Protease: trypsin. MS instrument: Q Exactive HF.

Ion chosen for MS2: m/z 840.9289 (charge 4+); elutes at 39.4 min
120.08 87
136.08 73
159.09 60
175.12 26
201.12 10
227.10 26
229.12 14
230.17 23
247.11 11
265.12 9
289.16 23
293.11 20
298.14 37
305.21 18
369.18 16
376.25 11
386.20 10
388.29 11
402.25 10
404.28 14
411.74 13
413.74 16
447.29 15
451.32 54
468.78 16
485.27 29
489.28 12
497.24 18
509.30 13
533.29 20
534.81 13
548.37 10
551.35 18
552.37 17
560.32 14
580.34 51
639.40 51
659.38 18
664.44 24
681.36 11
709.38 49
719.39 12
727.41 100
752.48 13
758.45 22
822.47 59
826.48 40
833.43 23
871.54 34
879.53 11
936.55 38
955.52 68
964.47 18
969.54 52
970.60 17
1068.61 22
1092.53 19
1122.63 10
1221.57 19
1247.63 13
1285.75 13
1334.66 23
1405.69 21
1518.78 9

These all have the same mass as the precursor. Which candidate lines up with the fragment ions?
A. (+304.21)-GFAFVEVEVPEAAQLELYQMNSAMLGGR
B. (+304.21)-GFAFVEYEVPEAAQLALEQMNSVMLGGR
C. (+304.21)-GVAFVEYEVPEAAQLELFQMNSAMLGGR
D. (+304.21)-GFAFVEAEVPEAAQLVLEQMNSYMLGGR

Select B ((+304.21)-GFAFVEYEVPEAAQLALEQMNSVMLGGR). Matching b and y ions: 9 for A, 18 for B, 4 for C and 9 for D.

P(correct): 99%
Ion assignments: [(120.08, "Imm-F"), (136.08, "Imm-Y"), (175.12, "y1"), (201.12, "internal VE-CO"), (227.10, "internal PE"), (229.12, "internal VE"), (265.12, "internal EY-CO"), (289.16, "y3"), (293.11, "internal EY"), (298.14, "internal PEA"), (305.21, "cleaved tag"), (369.18, "internal PEAA"), (402.25, "y4"), (497.24, "internal PEAAQ"), (509.30, "b2"), (533.29, "y5"), (580.34, "b3"), (719.39, "y7"), (727.41, "b4"), (826.48, "b5"), (833.43, "y8"), (955.52, "b6"), (964.47, "y9"), (1092.53, "y10"), (1221.57, "y11"), (1247.63, "b8"), (1334.66, "y12"), (1405.69, "y13"), (1518.78, "y14")]
Another precursor seems to contribute: (+304.21)-AAFDIFVLGAEDGC(+57.02)ISTK(+304.21), charge 3, m/z 841.45; its peaks: b2 447.29, y1 451.32, y2 552.37, y3 639.40, b4 709.38, y4 752.48, b5 822.47, b6 969.54, b7 1068.61